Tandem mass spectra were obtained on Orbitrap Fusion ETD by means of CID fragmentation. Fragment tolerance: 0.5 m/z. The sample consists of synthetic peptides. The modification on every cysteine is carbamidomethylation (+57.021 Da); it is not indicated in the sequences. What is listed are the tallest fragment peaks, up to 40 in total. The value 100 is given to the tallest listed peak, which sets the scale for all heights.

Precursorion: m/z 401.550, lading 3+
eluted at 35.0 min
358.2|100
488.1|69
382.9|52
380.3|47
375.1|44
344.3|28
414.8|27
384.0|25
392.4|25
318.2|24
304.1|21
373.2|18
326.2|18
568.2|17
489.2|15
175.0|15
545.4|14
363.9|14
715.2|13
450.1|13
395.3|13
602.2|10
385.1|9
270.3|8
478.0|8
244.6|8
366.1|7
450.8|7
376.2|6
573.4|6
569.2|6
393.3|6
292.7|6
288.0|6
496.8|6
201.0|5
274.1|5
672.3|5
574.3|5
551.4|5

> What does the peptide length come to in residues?
Residues: 10.

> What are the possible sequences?
IHAFVM(+15.99)LAER
Confidence: near certain
Lower-ranked matches: none found

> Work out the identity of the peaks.
175.0 [y1], 244.6 [y4++], 304.1 [y2], 318.2 [y5++], 358.2 [b6++], 363.9 [y9+++], 375.1 [y3], 376.2 [y3 isotope], 414.8 [b7++], 450.1 [b8++], 488.1 [y4], 489.2 [y4 isotope], 545.4 [y9++], 568.2 [b5], 569.2 [b5 isotope], 715.2 [b6]